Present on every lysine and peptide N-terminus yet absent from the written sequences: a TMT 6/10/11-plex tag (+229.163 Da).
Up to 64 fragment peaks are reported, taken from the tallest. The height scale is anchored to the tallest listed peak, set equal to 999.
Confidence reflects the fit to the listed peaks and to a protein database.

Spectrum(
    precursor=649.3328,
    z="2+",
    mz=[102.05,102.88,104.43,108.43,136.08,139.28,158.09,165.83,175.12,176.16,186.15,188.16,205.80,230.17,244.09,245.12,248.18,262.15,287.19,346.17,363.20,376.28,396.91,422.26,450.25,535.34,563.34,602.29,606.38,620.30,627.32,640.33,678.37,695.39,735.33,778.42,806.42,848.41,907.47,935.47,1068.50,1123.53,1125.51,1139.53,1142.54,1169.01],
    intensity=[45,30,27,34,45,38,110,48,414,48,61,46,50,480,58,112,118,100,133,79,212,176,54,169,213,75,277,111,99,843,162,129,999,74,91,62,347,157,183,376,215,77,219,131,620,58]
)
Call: GYLDQETSR (0.99)
Modifications: only the fixed ones | Elemental formula: C52[13C]4H89N14[15N]O20 | Calculated mass: 1296.6513 Da | Share of listed intensity explained: 71% | Source protein: Plectin (PLEC, A0A8I3N0L9) | Protein positions: 3240-3248 | Taxon: Canis lupus | Precursor neutral mass: 1296.651 Da | Stretches of unproven order: none
Labelled peaks: 102.05 immonium E | 136.08 immonium Y | 158.09 y1-NH3 | 175.12 y1 | 230.17 cleaved tag | 244.09 int(DQ) | 245.12 y2-NH3 | 262.15 y2 | 287.19 b1 | 346.17 y3-NH3 | 363.20 y3 | 422.26 a2 | 450.25 b2 | 535.34 a3 | 563.34 b3 | 602.29 y5-H2O | 620.30 y5 | 640.33 p-H2O(2+) | 678.37 b4 | 735.33 y6 | 778.42 a5 | 806.42 b5 | 848.41 y7 | 907.47 a6 | 935.47 b6

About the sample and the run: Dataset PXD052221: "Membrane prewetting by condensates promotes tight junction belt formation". This one is from Canis lupus familiaris. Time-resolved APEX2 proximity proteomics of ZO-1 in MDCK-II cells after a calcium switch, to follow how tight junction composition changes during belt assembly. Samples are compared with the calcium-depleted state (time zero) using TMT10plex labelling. Conditions of this sample: strain: MDCK-II. Protease: trypsin. The measurements were made on Orbitrap Fusion Lumos.